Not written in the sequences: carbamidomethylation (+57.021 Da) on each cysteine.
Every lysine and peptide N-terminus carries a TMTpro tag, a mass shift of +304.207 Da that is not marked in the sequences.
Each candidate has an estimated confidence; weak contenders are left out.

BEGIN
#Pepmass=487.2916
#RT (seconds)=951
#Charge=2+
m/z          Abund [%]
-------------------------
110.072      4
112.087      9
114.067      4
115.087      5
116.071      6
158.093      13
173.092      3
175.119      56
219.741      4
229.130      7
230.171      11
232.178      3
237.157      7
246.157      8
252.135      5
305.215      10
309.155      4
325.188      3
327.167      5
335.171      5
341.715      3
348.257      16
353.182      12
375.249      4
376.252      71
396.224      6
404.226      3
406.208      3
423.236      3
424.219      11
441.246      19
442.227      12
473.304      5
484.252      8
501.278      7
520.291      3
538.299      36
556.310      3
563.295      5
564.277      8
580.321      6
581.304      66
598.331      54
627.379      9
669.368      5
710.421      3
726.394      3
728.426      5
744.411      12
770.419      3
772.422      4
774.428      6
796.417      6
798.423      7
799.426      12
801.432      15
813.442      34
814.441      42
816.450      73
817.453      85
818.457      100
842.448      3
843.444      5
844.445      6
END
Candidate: APPGTAR
Conf.: near certain, 99%
Other contenders: n/a
PTMs: only the fixed ones | Mass error: +1.0 ppm | Explained intensity: 40% | Neutral mass: 972.569 Da | Stretches of unproven order: none
Fragment assignments: 175.119 is y1, 246.157 is y2, 404.226 is y4, 501.278 is y5, 598.331 is y6, 376.252 is b1, 473.304 is b2, 627.379 is b4, 728.426 is b5, 158.093 is y1-NH3, 229.130 is y2-NH3, 484.252 is y5-NH3, 580.321 is y6-H2O, 581.304 is y6-NH3, 710.421 is b5-H2O, 348.257 is a1, 252.135 is int(PPG), 327.167 is int(PGTA), 353.182 is int(PPGT), 424.219 is int(PPGTA), 112.087 is imm(R-NH3), 305.215 is cleaved tag

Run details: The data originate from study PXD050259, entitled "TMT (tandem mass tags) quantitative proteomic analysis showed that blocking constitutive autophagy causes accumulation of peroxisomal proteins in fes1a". The sample was obtained from Arabidopsis thaliana. Recorded for this sample: material: seedlings; medium: MS solid medium. Enzyme used for proteolysis: trypsin. Instrument = Q Exactive HF; fragmentation = HCD.